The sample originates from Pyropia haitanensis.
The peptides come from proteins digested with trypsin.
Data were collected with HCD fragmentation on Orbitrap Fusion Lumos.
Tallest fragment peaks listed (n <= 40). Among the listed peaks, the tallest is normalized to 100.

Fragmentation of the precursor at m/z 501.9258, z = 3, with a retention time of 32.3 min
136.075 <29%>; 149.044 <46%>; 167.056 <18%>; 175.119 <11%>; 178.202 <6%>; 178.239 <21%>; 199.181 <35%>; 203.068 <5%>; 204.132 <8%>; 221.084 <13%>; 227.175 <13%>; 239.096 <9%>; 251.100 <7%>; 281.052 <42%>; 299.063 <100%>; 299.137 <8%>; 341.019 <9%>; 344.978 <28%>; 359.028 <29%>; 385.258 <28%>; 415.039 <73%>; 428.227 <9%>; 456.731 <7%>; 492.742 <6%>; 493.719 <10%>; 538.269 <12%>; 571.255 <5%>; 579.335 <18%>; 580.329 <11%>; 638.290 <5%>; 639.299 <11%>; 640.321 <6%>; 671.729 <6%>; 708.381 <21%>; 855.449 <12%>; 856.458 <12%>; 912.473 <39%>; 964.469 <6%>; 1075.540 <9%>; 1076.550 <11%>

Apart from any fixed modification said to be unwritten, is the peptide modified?
Modifications to report: none.

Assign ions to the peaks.
136.075: imm. Y, 175.119: y1+, 199.181: a2+, 227.175: b2+, 385.258: y3+, 428.227: y7++, 456.731: y8++, 538.269: y9++, 579.335: y5+, 639.299: y11++, 708.381: y6+, 855.449: y7+, 856.458: y7+ iso1, 912.473: y8+, 1075.540: y9+, 1076.550: y9+ iso1

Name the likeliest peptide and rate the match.
1. ILSDYGFEGHPLR, 99%